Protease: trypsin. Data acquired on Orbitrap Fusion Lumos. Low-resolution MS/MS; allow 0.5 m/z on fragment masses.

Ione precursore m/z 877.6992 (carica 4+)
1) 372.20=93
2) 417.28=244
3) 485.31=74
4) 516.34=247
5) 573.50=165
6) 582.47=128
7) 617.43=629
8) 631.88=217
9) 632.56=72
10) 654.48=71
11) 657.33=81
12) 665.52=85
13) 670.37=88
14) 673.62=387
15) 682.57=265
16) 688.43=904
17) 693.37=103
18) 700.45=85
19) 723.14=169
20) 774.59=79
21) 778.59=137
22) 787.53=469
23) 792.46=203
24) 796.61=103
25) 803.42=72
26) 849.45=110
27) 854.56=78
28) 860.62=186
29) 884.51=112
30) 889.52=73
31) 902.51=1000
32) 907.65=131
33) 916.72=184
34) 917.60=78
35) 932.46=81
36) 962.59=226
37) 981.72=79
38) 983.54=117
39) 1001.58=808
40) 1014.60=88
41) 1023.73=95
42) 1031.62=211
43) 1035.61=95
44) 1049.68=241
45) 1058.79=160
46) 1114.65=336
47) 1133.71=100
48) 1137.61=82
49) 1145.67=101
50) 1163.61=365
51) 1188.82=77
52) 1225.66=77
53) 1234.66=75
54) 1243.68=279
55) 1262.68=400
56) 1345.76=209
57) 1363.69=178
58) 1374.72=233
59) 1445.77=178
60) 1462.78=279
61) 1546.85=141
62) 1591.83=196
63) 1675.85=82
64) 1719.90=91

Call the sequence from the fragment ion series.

Given a precursor m/z of 877.6992 and a charge of 4+, the neutral mass equals 3506.768 Da.

y ions: C-terminus first, starting mass water plus a proton (19.018):
y(n) 417.28: +398.26 = a gap (residues unknown)
y(n) 516.34: +99.06 = V
y(n) 617.43: +101.09 = T
y(n) 688.43: +71.00 = A
y(n) 787.53: +99.10 = V
y(n) 902.51: +114.98 = D
y(n) 1001.58: +99.07 = V
y(n) 1114.65: +113.07 = L/I
y(n) 1243.68: +129.03 = E
y(n) 1374.72: +131.04 = M
y(n) 1445.77: +71.05 = A
y(n) 1546.85: +101.08 = T
y(n) 1675.85: +129.00 = E
What is left from the last y ion to MH+: 1831.92 = a gap (residues unknown)

b ladder from the N-terminus, baseline proton = 1.007:
b(n) 372.20: +371.19 = a gap (residues unknown)
b(n) 485.31: +113.11 = L/I
b(n) 693.37: +208.06 = a gap, perhaps A + H
b(n) 792.46: +99.09 = V
b(n) 849.45: +56.99 = G
b(n) 962.59: +113.14 = L/I
b(n) 1049.68: +87.09 = S
b(n) 1163.61: +113.93 = N
b(n) 1262.68: +99.07 = V
b(n) 1363.69: +101.01 = T
b(n) 1462.78: +99.09 = V
b(n) 1591.83: +129.05 = E
b(n) 1719.90: +128.07 = K/Q

Joining the ladders at b 1719.90 and y 1675.85: 113.03 = L/I

Sequence with mass gaps: [gap 371.19]L[gap 208.06]VGLSNVTVE(K/Q)LETAMELVDVATV[gap 398.26]. L = Leu or Ile.

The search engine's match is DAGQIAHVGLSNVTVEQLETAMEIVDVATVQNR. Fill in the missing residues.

The gap of 371.19 is DAGQ, calculated 371.144.
The gap of 208.06 is AH, calculated 208.096.
The gap of 398.26 is QNR, calculated 398.203.
Peptide mass: 3506.768 Da (calculated).

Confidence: firm
Peaks accounted for:
- 372.20: b4
- 417.28: y3
- 485.31: b5
- 516.34: y4
- 582.47: b12²⁺
- 617.43: y5
- 631.88: b13²⁺
- 670.37: y6-H2O
- 682.57: b14²⁺
- 688.43: y6
- 693.37: b7
- 787.53: y7
- 792.46: b8
- 796.61: b16²⁺
- 849.45: b9
- 860.62: b17²⁺
- 884.51: y8-H2O
- 902.51: y8
- 962.59: b10
- 981.72: b19²⁺
- 983.54: y9-H2O
- 1001.58: y9
- 1014.60: y18-H2O²⁺
- 1023.73: y18²⁺
- 1049.68: b11
- 1058.79: b21-H2O²⁺
- 1114.65: y10
- 1145.67: b12-H2O
- 1163.61: b12
- 1188.82: b23-H2O²⁺
- 1225.66: y11-H2O
- 1234.66: a13
- 1243.68: y11
- 1262.68: b13
- 1345.76: b14-H2O
- 1363.69: b14
- 1374.72: y12
- 1445.77: y13
- 1462.78: b15
- 1546.85: y14
- 1591.83: b16
- 1675.85: y15
- 1719.90: b17